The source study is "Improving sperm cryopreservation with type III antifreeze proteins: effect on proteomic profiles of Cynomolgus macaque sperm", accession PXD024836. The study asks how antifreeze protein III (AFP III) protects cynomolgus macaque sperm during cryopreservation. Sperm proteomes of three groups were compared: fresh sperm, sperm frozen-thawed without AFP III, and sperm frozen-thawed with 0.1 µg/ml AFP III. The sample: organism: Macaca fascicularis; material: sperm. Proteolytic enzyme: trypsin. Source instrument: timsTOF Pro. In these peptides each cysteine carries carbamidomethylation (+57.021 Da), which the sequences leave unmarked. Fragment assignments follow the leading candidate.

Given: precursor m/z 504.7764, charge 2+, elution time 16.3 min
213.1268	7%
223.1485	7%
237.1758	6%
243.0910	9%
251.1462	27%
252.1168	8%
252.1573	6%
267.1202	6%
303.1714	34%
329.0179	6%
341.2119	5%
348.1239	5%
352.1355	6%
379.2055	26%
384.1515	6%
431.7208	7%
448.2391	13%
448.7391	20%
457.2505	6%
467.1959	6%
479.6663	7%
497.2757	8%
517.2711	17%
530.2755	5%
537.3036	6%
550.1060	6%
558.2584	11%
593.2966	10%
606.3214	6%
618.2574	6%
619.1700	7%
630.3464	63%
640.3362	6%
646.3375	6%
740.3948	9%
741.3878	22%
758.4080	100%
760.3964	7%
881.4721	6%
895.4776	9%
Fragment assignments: 251.1462 = b2 | 303.1714 = y2 | 379.2055 = b3 | 448.2391 = y7(2+) | 517.2711 = y4 | 630.3464 = y5 | 740.3948 = y6-18 | 741.3878 = y6-17 | 758.4080 = y6 | 895.4776 = y7
Best hit: LHQLVDQR (prob. 0.98)
Chemical formula: C43H73N15O13; Bond coverage: 5 of 7; Measured neutral mass: 1007.538 Da